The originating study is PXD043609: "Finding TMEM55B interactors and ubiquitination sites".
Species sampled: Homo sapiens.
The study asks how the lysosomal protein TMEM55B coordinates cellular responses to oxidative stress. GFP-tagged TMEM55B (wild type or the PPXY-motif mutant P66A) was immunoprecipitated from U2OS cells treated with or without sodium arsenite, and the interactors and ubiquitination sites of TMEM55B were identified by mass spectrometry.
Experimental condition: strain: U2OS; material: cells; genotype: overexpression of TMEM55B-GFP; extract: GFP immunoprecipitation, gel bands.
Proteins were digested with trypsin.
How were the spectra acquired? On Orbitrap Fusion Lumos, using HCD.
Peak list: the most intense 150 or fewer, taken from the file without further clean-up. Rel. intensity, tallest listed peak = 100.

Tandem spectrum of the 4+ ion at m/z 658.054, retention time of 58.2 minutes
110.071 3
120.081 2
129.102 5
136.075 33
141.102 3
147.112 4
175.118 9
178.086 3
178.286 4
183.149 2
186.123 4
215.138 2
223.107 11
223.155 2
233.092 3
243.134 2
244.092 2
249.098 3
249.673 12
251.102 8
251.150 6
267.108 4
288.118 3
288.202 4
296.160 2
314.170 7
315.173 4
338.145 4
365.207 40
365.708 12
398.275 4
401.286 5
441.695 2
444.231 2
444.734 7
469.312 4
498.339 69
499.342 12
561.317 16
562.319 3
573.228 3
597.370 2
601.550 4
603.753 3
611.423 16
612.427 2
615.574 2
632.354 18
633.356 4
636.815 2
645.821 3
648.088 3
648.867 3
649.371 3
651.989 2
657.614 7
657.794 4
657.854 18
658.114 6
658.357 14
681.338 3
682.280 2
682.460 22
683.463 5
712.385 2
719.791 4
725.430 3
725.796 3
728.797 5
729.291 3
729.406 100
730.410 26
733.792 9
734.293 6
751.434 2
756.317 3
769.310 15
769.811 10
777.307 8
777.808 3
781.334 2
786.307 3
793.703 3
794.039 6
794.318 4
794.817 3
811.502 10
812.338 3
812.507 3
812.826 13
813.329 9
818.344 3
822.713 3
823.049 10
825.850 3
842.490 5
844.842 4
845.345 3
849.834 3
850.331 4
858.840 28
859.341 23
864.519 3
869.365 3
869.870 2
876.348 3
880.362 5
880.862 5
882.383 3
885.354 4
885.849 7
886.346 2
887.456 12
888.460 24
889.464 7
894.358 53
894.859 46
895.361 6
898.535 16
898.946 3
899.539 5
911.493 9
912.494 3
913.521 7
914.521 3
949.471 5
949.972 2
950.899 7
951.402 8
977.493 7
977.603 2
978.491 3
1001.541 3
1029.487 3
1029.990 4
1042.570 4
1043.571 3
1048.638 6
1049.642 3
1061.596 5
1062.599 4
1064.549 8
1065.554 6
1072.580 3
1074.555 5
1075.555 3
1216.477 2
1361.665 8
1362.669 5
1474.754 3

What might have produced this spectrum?
  YSSSFC[+57.0215]THDRNTMEALPAC[+57.0215]LLR, probability 99%

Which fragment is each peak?
110.07,imm(H)
120.08,imm(F)
136.08,imm(Y)
175.12,y1
223.11,a2
233.09,b2-H2O
251.10,b2
288.20,y2
296.16,internal EAL-H2O
314.17,internal EAL
315.17,internal EAL isotope
365.21,y6^2
365.71,y6^2 isotope
401.29,y3
561.32,y4
562.32,y4 isotope
632.35,y5
633.36,y5 isotope
712.39,y6-NH3
719.79,b12-H2O^2
728.80,b12^2
729.41,y6
730.41,y6 isotope
781.33,b20^3
793.70,y20^3
794.04,y20^3 isotope
794.32,b13^2
794.82,b13^2 isotope
822.71,y21^3
842.49,y7
849.83,b14-H2O^2
850.33,b14-NH3^2
858.84,b14^2
859.34,b14^2 isotope
885.35,b15-H2O^2
885.85,b15-NH3^2
886.35,b15-NH3^2 isotope
894.36,b15^2
894.86,b15^2 isotope
895.36,b15^2 2nd isotope
898.95,y15^2
913.52,y8
914.52,y8 isotope
949.47,y16^2
949.97,y16^2 isotope
950.90,b16^2
951.40,b16^2 isotope
1029.49,y17^2
1029.99,y17^2 isotope
1042.57,y9
1043.57,y9 isotope

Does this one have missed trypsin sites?
1 left uncut: after R10.

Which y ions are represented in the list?
y1, y2, y3, y4, y5, y6, y7, y8, y9, y15, y16, y17, y20 and y21.